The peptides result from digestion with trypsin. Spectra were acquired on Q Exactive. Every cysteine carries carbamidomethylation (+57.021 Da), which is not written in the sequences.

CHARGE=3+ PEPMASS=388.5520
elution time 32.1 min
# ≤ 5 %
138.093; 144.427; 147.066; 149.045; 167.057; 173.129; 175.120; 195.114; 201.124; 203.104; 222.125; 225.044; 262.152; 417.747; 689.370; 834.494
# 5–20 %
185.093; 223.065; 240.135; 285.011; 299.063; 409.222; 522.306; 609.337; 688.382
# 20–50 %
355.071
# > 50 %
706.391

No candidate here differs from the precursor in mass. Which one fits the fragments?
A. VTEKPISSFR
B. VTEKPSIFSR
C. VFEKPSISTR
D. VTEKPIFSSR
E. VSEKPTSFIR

B

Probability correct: 0.99
Peak identities:
ion	m/z
y1 +R	175.120
y2 +S	262.152
y3 +F	409.222
y4 +I	522.306
y5 +S	609.337
y6 +P	706.391
y7 +K	834.494
y7(2+)	417.747
b2 +VT	201.124
y6-H2O	688.382
y6-NH3	689.370
a2	173.129
PS internal	185.093